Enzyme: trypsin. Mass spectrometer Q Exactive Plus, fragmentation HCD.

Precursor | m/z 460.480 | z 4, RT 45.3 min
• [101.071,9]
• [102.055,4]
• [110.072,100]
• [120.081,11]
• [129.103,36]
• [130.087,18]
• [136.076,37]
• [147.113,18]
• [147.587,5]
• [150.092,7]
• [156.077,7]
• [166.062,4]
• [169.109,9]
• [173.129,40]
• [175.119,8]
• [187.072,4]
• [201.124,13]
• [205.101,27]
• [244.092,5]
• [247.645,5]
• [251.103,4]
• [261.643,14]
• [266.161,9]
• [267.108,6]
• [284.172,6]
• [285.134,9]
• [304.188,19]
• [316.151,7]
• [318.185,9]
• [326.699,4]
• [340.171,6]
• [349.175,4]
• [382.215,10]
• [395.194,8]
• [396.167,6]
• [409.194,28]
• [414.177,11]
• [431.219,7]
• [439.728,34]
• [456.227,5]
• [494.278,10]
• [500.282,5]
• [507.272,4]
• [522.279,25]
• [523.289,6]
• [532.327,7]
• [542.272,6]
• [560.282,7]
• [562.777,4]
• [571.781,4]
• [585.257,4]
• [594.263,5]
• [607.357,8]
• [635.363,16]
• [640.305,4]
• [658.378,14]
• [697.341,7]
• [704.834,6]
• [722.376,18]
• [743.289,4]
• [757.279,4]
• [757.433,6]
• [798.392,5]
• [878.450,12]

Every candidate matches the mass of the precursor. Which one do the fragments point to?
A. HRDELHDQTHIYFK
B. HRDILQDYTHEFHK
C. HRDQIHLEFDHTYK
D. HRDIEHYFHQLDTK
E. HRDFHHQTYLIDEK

B
Per candidate, the matched b and y ions number 4 for A, 18 for B, 5 for C, 6 for D and 4 for E.

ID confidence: 0.99
Matched peaks: 101.071 is Q immonium | 102.055 is E immonium | 110.072 is H immonium | 120.081 is F immonium | 129.103 is y1-H2O | 130.087 is y1-NH3 | 136.076 is Y immonium | 147.113 is y1 | 147.587 is b2^2+ | 205.101 is b3^2+ | 244.092 is int(QD) | 261.643 is b4^2+ | 266.161 is y2-H2O | 267.108 is int(HE) | 284.172 is y2 | 285.134 is int(FH) | 318.185 is b5^2+ | 340.171 is y5-H2O^2+ | 349.175 is y5^2+ | 382.215 is b6^2+ | 396.167 is int(HEF-H2O) | 409.194 is b3 | 414.177 is int(HEF) | 431.219 is b7-NH3^2+ | 439.728 is b7^2+ | 456.227 is precursor-NH3^4+ | 522.279 is b4 | 542.272 is y4-H2O | 560.282 is y4 | 562.777 is b9-H2O^2+ | 571.781 is b9^2+ | 594.263 is y9-NH3^2+ | 635.363 is b5 | 697.341 is y5 | 704.834 is b11^2+ | 798.392 is y6 | 878.450 is b7